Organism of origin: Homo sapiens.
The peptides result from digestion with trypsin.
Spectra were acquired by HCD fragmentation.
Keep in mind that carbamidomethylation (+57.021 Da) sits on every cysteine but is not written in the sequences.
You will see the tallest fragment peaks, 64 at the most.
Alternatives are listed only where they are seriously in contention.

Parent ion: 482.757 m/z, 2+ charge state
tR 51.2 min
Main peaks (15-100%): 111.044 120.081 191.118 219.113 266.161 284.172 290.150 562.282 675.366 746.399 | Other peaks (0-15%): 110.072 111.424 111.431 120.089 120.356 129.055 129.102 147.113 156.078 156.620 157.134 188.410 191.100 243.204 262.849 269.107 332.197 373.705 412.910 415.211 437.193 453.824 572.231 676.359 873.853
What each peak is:
147.113 → y1
284.172 → y2
415.211 → y3
562.282 → y4
675.366 → y5
746.399 → y6
373.705 → y6^2
219.113 → b2
290.150 → b3
129.102 → y1-H2O
266.161 → y2-H2O
191.118 → a2
269.107 → internal MH
332.197 → internal FAL
110.072 → H immonium
120.081 → F immonium
ID: AFALFMHK, secure, 99%
Mods: none
Monoisotopic mass: 963.5000 Da
Bond coverage: 6 of 7
Precursor neutral mass: 963.499 Da
Order not fixed by the main ion series: A1-F2